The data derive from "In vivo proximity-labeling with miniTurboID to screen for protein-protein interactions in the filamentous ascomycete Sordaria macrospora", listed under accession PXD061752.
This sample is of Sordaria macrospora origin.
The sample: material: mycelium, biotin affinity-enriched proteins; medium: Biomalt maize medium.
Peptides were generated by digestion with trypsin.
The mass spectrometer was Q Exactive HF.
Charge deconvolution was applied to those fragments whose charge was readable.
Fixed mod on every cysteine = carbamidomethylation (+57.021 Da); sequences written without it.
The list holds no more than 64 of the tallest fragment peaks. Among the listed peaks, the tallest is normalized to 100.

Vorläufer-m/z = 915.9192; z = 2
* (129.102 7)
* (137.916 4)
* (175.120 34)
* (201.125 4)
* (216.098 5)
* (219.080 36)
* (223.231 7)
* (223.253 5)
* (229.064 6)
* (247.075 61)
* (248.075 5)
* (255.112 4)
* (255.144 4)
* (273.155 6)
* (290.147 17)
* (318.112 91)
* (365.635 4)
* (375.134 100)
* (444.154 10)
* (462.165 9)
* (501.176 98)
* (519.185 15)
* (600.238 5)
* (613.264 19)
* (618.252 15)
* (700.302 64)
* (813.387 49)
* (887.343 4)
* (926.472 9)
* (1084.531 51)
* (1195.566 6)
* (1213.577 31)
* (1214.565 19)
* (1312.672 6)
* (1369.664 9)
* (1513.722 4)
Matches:
1) (fo)-SMAGSGVEGTIISGHEDR | probable
Modified residues: formylation on the N-terminus
Monoisotopic mass: 1829.8214 Da
Bond coverage: 13 of 17
Protein match: PRO11 (pro11, A0A8S8ZGG8)
Position in protein: 733-750
Protein's organism: Sordaria macrospora
Observed mass: 1829.824 Da
Order not fixed by the main ion series: S1-M2, G9-T10, G14-E16
Annotation: y1 = 175.120; internal-IS = 201.125; internal-AGS = 216.098; a2 = 219.080; b2-H2O = 229.064; b2 = 247.075; y2 = 290.147; b3 = 318.112; b4 = 375.134; b5-H2O = 444.154; b5 = 462.165; b6-H2O = 501.176; b6 = 519.185; b7-H2O = 600.238; y5 = 613.264; b7 = 618.252; y6 = 700.302; y7 = 813.387; y8 = 926.472; y10 = 1084.531; y11-H2O = 1195.566; y11 = 1213.577; y13 = 1369.664; y15 = 1513.722